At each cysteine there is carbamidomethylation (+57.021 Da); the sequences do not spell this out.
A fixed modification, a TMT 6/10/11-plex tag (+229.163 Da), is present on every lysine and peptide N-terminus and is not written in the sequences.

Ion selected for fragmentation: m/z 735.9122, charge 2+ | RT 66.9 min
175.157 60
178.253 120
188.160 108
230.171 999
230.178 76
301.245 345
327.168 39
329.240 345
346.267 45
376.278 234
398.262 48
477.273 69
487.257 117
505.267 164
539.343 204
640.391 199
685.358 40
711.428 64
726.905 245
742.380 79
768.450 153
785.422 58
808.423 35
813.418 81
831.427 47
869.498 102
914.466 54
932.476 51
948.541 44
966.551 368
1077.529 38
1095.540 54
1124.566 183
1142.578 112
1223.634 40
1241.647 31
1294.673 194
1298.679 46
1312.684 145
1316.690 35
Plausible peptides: no peptide assigned
Precursor neutral mass: 1469.810 Da

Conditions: The sample was obtained from Desulfitobacterium hafniense DCB-2. The sample: strain: DCB-2; material: cells; extract: OFF-Gel peptide fraction; fraction: 11. Protease: trypsin. Spectra from Orbitrap Fusion Lumos, fragmentation method HCD.